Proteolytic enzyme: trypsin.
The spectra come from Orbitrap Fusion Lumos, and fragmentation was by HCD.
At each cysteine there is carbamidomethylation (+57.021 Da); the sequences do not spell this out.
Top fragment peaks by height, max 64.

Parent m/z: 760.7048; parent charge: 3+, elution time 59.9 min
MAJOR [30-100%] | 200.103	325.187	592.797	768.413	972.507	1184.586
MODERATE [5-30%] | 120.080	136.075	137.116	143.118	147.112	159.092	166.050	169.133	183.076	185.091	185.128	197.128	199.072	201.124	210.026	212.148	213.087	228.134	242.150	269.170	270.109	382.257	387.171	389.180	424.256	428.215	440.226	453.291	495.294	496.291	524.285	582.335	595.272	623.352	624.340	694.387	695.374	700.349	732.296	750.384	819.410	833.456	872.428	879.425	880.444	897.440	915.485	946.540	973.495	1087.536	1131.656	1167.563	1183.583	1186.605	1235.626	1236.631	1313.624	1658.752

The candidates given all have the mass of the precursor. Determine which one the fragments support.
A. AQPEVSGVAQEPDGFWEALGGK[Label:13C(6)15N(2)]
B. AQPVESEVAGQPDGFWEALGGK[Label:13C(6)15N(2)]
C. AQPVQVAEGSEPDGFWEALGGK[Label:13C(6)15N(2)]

C (AQPVQVAEGSEPDGFWEALGGK[Label:13C(6)15N(2)]). For the b and y ions, the match counts are 13 for A, 12 for B and 17 for C.

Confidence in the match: 0.99
Identified fragments: imm F at 120.080, y1-H2O at 137.116, imm W at 159.092, PV-CO internal at 169.133, b2-NH3 at 183.076, PD-CO internal at 185.091, AL internal at 185.128, PV internal at 197.128, b2 at 200.103, y2 at 212.148, PD internal at 213.087, VQ internal at 228.134, ALG internal at 242.150, y3 at 269.170, PDG internal at 270.109, QPV internal at 325.187, y4 at 382.257, PVQV internal at 424.256, QVAE internal at 428.215, y5 at 453.291, PVQVA internal at 495.294, a5 at 496.291, b5 at 524.285, y6 at 582.335, y11^2 at 592.797, b6 at 623.352, PVQVAE internal at 624.340, b7 at 694.387, PDGFWE internal at 732.296, y7 at 768.413, b9 at 880.444, y8 at 915.485, y9 at 972.507, y10 at 1087.536, y11-NH3 at 1167.563, y11 at 1184.586, y12 at 1313.624